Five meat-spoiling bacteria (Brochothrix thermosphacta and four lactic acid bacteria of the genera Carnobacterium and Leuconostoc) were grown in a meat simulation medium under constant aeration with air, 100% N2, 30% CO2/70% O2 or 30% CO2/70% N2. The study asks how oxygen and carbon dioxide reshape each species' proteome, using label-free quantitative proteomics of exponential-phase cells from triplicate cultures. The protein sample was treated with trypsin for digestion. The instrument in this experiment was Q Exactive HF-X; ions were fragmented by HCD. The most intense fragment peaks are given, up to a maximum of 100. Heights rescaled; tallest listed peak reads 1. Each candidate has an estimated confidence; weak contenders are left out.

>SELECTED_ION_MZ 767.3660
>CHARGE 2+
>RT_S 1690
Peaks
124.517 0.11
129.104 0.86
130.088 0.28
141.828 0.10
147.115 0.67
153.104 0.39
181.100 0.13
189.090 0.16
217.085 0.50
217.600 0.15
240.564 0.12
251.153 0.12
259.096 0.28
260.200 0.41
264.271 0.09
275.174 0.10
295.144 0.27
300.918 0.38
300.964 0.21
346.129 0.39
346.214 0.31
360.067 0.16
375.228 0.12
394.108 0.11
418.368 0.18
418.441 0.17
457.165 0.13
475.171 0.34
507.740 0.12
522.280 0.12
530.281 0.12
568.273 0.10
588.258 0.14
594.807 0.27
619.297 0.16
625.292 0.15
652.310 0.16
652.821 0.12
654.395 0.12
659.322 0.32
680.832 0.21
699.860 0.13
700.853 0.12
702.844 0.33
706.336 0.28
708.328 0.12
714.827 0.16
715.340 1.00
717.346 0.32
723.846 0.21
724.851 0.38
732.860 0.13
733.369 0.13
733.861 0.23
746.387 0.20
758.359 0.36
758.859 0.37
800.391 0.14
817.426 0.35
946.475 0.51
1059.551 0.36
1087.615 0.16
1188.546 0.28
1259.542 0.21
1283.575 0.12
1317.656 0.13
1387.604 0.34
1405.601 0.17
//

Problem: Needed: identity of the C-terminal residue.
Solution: It is lysine (K).

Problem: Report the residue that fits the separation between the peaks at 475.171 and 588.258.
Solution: The two peaks differ by 113.087; this matches leucine or isoleucine (L/I), residue mass 113.084.

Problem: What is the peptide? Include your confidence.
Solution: SEEELEAERDAQK 99%

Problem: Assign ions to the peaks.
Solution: y(1)-H2O (129.104) | y(1)-NH3 (130.088) | y(1) (147.115) | a(2) (189.090) | b(2) (217.085) | y(2) (275.174) | b(3) (346.129) | y(3) (346.214) | b(4)-H2O (457.165) | b(4) (475.171) | y(9)++ (530.281) | b(5) (588.258) | y(10)++ (594.807) | y(11)++ (659.322) | y(12)-NH3++ (715.340) | y(12)++ (723.846) | y(6) (746.387) | p-H2O++ (758.359) | p-NH3++ (758.859) | y(7)-NH3 (800.391) | y(7) (817.426) | y(8) (946.475) | y(9) (1059.551) | b(11) (1259.542) | y(11) (1317.656) | b(12) (1387.604)

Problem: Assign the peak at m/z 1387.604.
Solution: For m/z 1387.604, the assignment is b(12): the first 12 residues (SEEELEAERDAQ), charge 1+.

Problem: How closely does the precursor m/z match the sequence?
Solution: The m/z calculates to 767.3550, so the error is +14.3 ppm.